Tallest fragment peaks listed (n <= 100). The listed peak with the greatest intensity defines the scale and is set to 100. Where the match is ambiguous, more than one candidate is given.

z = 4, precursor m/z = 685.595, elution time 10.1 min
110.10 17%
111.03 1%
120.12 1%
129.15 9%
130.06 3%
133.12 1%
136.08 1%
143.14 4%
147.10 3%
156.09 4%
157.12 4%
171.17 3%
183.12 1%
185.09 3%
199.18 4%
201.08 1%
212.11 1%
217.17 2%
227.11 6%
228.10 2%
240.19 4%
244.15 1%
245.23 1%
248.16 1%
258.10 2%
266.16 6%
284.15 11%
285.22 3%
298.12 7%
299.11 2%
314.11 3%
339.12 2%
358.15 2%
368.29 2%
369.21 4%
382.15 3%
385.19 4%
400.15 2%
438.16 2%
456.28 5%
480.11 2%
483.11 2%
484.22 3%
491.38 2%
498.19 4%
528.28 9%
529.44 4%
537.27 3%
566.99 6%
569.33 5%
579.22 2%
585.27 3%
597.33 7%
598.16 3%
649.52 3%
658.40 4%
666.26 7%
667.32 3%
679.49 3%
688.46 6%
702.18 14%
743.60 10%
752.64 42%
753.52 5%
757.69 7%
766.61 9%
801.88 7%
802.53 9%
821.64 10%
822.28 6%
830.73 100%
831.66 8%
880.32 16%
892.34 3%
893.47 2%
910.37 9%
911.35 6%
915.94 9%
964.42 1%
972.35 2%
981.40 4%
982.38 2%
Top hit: [Gln->pyro-Glu]-QKEEVSPEAVGVTSQRPVFC[Carbamidomethyl]PFHK, confident, 99%
Modifications: cyclisation to pyroglutamate on the N-terminus and carbamidomethylation on C20; Formula: C122H187N33O37S; Calculated mass: 2738.3486 Da; Measured neutral mass: 2738.351 Da; Order taken from the database: Q1-K2, S6-E8, S14-F19, P21-F22
Assigned peaks: 110.10 (imm H), 129.15 (y1-H2O), 147.10 (y1), 185.09 (b3++), 240.19 (b2), 266.16 (y2-H2O), 284.15 (y2), 369.21 (b3), 498.19 (b4), 528.28 (y4), 529.44 (y4 iso1), 579.22 (b5-H2O), 597.33 (b5), 598.16 (b5 iso1), 666.26 (b6-H2O), 688.46 (y5), 702.18 (y11++), 743.60 (y12-H2O++), 752.64 (y12++), 801.88 (y13++), 821.64 (y14-H2O++), 830.73 (y14++), 880.32 (y15++), 910.37 (b8), 911.35 (b8 iso1), 915.94 (y16++), 981.40 (b9), 982.38 (b9 iso1)

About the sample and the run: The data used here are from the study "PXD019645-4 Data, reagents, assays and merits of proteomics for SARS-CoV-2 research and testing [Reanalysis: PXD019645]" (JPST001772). The digestion used trypsin. The instrument in this experiment was Orbitrap Fusion Lumos. Fragment tolerance: 0.5 m/z.